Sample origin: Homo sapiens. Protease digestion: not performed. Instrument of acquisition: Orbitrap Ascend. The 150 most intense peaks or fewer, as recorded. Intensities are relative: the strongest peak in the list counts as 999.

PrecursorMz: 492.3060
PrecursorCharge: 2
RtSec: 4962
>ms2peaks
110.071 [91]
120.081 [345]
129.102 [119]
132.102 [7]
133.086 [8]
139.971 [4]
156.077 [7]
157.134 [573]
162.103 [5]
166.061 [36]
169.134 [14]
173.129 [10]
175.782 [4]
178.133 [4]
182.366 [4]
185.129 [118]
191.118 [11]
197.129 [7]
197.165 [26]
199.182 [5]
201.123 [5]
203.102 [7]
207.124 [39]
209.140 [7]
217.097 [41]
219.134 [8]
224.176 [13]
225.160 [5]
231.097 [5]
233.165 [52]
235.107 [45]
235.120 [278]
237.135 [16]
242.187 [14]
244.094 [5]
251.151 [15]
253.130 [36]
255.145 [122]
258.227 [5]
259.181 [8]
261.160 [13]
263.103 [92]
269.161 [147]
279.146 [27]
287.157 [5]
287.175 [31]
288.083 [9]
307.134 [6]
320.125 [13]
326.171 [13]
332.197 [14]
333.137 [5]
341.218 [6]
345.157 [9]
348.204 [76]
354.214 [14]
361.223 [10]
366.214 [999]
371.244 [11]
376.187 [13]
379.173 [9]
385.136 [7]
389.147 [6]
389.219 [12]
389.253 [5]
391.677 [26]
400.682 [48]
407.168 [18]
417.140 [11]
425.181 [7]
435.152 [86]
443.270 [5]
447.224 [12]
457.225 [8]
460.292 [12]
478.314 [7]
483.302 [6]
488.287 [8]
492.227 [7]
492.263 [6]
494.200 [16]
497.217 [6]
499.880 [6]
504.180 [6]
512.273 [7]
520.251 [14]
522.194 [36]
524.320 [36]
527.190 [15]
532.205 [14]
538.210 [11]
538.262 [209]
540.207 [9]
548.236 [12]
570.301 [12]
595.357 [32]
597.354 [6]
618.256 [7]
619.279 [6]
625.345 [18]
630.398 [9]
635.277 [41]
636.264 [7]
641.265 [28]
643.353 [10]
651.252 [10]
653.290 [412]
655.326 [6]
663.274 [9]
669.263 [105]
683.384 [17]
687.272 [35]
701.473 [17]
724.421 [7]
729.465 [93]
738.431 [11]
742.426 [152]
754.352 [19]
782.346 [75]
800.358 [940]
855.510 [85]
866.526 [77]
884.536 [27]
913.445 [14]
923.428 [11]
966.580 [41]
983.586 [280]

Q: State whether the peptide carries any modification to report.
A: Modifications to report: none.

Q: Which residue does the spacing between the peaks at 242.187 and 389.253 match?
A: The interval measures 147.066 and matches phenylalanine (F), residue mass 147.068.

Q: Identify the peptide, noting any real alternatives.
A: KLFAGLVHV (very strong)

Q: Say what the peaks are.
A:
  255.15 y2
  354.21 y3
  524.32 y5
  595.36 y6
  742.43 y7
  855.51 y8
  242.19 b2
  389.25 b3
  460.29 b4
  630.40 b6
  729.47 b7
  866.53 b8
  237.14 y2-H2O
  224.18 b2-H2O
  225.16 b2-NH3
  371.24 b3-H2O
  443.27 b4-NH3
  701.47 a7
  483.30 parent-H2O++
  110.07 H immonium
  120.08 F immonium
Another precursor seems to contribute: ALFDGDPHL/2 at m/z 492.74, with y1 132.10, b2 185.13, y2 269.16, b3 332.20, y3 366.21, b4 447.22, y5 538.26, y6 653.29, y7 800.36, y8 913.45